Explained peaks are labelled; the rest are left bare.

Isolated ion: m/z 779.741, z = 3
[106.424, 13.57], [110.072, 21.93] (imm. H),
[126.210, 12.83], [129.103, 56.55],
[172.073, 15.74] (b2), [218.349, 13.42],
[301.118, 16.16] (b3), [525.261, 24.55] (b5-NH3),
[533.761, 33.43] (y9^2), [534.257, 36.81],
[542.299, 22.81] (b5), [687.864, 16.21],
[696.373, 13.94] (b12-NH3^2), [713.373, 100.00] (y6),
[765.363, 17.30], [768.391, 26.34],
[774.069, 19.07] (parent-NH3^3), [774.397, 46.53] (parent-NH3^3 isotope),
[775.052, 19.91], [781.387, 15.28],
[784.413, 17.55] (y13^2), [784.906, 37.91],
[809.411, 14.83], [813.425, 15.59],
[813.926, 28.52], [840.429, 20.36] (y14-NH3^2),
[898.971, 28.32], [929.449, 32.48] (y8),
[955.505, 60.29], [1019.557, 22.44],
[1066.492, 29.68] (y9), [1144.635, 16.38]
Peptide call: NGEKLVEPYIKHTDPNAQQR
Reliability: strong
PTMs: none | Monoisotopic mass: 2336.1873 Da | Explained intensity: 48% | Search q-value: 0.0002 | Protein: Signal peptidase I (lepB, A0A4P6HK74) | Observed mass: 2336.201 Da

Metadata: Enzyme used for proteolysis: trypsin. Acquisition details: instrument Orbitrap Exploris 480, fragmentation HCD.